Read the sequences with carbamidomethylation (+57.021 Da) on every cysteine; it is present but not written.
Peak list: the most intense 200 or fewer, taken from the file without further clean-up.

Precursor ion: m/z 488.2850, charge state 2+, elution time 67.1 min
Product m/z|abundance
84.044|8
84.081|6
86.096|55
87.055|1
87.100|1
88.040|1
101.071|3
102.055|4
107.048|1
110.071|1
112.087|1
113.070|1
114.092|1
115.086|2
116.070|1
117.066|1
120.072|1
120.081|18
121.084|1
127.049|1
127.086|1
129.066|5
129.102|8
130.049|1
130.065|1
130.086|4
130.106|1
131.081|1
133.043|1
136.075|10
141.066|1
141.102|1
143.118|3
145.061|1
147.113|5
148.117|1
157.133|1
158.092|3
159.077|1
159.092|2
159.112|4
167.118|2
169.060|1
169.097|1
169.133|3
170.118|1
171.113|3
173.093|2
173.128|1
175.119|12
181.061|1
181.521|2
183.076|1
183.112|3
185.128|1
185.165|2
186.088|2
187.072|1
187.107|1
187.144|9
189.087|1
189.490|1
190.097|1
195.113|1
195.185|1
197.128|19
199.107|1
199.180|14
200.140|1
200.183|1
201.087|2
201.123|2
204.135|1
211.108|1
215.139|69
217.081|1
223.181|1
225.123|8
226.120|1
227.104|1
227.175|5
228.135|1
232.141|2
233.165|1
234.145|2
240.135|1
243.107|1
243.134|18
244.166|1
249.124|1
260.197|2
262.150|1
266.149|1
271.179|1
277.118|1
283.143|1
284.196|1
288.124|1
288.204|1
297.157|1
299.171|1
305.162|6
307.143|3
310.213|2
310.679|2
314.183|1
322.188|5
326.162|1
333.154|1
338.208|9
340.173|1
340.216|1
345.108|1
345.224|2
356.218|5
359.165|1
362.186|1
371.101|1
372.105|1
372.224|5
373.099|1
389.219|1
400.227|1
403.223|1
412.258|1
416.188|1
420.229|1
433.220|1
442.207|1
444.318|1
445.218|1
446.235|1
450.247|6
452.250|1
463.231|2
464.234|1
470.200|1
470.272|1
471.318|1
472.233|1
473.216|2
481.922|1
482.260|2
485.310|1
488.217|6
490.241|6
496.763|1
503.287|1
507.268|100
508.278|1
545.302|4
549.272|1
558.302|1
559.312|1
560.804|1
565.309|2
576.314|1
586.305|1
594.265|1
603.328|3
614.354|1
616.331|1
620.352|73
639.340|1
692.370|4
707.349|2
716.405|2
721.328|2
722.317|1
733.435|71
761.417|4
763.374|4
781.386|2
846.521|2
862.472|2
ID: EILLGQFR
Confidence: 99%
Calculated mass: 974.5549 Da; Error: +0.5 ppm; Intensity explained: 69%; Protein match: Protein COFACTOR ASSEMBLY OF COMPLEX C SUBUNIT B ccb2 (KIW84_013222, A0A9D5GXE5); Protein positions: 198-205; Protein's organism: Pisum sativum; Measured neutral mass: 974.555 Da; Order not fixed by the main ion series: none
Fragment ions: 507.27 y4 | 620.35 y5 | 733.44 y6 | 215.14 a2 | 86.10 imm. L/I | 243.13 b2 | 120.08 imm. F | 199.18 int. IL-CO | 175.12 y1 | 338.21 b3-H2O | 84.04 imm. E-H2O | 225.12 b2-H2O | 305.16 y2-NH3 | 450.25 y3 | 490.24 y4-NH3 | 356.22 b3 | 227.18 int. IL | 322.19 y2 | 102.06 a1 | 603.33 y5-NH3 | 143.12 int. LG-CO | 158.09 y1-NH3 | 171.11 int. LG | 101.07 imm. Q | 716.41 y6-NH3 | 186.09 int. GQ | 310.68 y5²⁺ | 846.52 y7 | 299.17 int. LGQ | 121.08 imm. F isotope | 412.26 int. LLGQ | 433.22 y3-NH3 | 87.10 imm. L/I isotope | 333.15 int. GQF | 112.09 imm. R-NH3 | 200.18 int. IL-CO isotope | 284.20 int. LLG

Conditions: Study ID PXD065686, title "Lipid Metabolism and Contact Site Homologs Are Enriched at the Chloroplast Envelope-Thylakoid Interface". Organism(s): Lathyrus oleraceus. Conditions of this sample: material: chloroplast membrane fraction; extract: sucrose gradient membrane fraction, in-gel tryptic digest. Digestion protease: trypsin. Instrument | Orbitrap Eclipse.